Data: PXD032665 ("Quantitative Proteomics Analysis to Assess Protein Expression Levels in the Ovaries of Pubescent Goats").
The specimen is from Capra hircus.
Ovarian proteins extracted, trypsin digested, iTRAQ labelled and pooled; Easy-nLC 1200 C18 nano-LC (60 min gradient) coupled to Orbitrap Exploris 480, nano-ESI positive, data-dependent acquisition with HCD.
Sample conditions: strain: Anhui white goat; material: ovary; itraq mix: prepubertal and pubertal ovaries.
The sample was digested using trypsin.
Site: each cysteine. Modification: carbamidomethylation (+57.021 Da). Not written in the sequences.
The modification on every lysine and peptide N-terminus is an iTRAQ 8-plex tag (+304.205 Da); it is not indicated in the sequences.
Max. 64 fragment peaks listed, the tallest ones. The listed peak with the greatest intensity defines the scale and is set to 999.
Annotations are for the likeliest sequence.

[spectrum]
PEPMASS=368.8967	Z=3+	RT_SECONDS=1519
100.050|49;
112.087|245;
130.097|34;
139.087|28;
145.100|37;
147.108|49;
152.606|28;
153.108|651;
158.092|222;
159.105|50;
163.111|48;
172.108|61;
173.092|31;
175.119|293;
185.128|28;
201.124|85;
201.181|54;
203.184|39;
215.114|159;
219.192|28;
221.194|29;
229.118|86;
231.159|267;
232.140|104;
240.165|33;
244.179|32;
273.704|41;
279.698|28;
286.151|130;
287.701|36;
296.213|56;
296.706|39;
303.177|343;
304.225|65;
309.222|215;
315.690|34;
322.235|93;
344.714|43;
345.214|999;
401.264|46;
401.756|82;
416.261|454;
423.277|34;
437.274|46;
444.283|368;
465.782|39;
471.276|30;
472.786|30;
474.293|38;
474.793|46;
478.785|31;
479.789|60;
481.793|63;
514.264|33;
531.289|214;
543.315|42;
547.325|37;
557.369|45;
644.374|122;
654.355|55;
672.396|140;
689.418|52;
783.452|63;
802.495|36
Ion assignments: 175.119: y1+, 232.140: y2+, 303.177: y3+, 416.261: y4+, 531.289: y5+, 644.374: y6+, 231.159: b1++, 287.701: b2++, 689.418: b3+, 345.214: b3++, 802.495: b4+, 401.756: b4++, 437.274: b5++, 465.782: b6++, 158.092: y1-NH3+, 215.114: y2-NH3+, 286.151: y3-NH3+, 514.264: y5-NH3+, 557.369: b2-NH3+, 672.396: b3-NH3+, 185.128: internal LA, 201.124: internal LD-CO, 229.118: internal LD, 112.087: Imm-R-NH3
Peptide matches:
- RLDLAGR (low, 50%)
- RLDIAGR (very low, 25%)
- RIDIAGR (very low, 25%)
The I/L forms fit the peaks equally well.